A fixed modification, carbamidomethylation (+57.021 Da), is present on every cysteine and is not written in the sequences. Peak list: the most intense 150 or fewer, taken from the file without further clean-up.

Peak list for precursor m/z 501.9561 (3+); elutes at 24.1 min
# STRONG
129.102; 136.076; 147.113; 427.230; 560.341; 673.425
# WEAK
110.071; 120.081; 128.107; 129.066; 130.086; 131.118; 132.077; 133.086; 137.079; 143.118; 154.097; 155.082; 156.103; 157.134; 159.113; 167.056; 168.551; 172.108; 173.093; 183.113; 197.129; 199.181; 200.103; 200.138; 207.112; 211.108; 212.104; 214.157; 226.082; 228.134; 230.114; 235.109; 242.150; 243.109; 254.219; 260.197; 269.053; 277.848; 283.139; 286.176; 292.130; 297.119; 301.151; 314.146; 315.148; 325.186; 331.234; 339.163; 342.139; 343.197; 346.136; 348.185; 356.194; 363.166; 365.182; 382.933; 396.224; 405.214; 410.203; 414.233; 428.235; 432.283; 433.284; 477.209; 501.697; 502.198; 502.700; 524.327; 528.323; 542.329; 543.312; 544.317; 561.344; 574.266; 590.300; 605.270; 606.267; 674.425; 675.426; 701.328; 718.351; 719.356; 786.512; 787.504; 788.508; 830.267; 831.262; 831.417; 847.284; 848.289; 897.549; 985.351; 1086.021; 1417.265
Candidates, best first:
1. LNQAYQILQTALK (prob. 80%)
2. INQAYQILQTALK (prob. 20%)
Peak assignments for the first candidate: 129.102 [y(1)-18], 130.086 [y(1)-17], 136.076 [imm Y], 137.079 [imm Y 13C], 147.113 [y(1)], 155.082 [internal TA-18], 172.108 [internal QA-28], 173.093 [internal TA], 200.103 [internal QA], 200.138 [a(2)], 207.112 [internal AY-28], 211.108 [b(2)-17], 212.104 [internal QT-18], 214.157 [internal QI-28], 228.134 [b(2)], 230.114 [internal QT], 235.109 [internal AY], 242.150 [internal QI], 243.109 [internal NQ], 260.197 [y(2)], 283.139 [internal QTA-18], 286.176 [internal TAL], 292.130 [internal YQ], 301.151 [internal QTA], 314.146 [internal NQA], 315.148 [internal NQA 13C], 325.186 [internal LQT-18], 331.234 [y(3)], 339.163 [b(3)-17], 343.197 [internal LQT], 356.194 [b(3)], 363.166 [internal QAY], 405.214 [internal YQI], 410.203 [b(4)-17], 414.233 [internal LQTA], 427.230 [b(4)], 428.235 [b(4) 13C], 432.283 [y(4)], 433.284 [y(4) 13C], 477.209 [internal NQAY], 542.329 [y(5)-18], 543.312 [y(5)-17], 544.317 [y(5)-17 13C], 560.341 [y(5)], 561.344 [y(5) 13C], 590.300 [b(5)], 673.425 [y(6)], 674.425 [y(6) 13C], 675.426 [y(6) 13C2], 701.328 [b(6)-17], 718.351 [b(6)], 719.356 [b(6) 13C], 786.512 [y(7)], 787.504 [y(7) 13C], 788.508 [y(7) 13C2], 897.549 [y(8)-17]

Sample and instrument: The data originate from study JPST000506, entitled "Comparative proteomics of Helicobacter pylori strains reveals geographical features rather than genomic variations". Proteins were proteolysed with trypsin.